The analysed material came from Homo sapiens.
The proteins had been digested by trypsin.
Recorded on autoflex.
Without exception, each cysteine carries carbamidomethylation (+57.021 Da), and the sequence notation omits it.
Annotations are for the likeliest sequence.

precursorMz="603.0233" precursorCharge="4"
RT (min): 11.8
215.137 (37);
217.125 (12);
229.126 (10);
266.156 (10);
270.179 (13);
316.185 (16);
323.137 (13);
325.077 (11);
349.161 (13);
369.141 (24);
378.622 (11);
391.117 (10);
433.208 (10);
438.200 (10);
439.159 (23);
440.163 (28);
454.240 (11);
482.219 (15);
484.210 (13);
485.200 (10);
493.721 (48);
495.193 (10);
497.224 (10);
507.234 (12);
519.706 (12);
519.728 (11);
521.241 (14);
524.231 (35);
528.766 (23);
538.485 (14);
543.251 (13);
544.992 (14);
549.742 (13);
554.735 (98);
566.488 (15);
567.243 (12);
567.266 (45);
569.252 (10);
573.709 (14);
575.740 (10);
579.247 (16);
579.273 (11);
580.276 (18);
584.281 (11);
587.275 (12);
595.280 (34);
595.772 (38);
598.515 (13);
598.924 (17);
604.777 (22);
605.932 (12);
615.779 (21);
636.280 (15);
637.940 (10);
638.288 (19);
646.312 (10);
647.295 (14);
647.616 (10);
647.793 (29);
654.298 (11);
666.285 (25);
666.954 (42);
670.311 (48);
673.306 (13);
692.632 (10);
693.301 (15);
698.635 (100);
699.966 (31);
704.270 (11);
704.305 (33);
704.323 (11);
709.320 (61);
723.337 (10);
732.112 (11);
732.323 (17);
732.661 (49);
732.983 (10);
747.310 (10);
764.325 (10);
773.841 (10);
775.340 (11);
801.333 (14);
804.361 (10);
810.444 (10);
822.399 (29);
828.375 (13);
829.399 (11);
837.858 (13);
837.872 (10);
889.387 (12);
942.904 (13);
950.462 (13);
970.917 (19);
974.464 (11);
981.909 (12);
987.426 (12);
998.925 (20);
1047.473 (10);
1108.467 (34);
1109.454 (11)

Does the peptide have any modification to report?
None.

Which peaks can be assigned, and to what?
y3 +PCY 439.159 | y4 +K 567.266 | y5 +H 704.323 | y8 +PFC 1108.467 | y8 2+ 554.735 | y10 2+ +GK 647.295 | y13 2+ +EHD 837.858 | y17 2+ 998.925 | y17 3+ 666.285 | y18 3+ +P 698.635 | y18 4+ 524.231 | y19 3+ +T 732.323 | b2 +TL 215.137 | b3 +T 316.185 | b12 2+ 587.275 | b16 3+ 569.252 | y12-H2O 2+ 764.325 | b11-H2O 2+ 549.742 | p-H2O 4+ 598.515 | int PGGH 349.161 | int PFCHK 670.311

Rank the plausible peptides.
1. TLTPGGHAEHDGKPFCHKPCY (secure)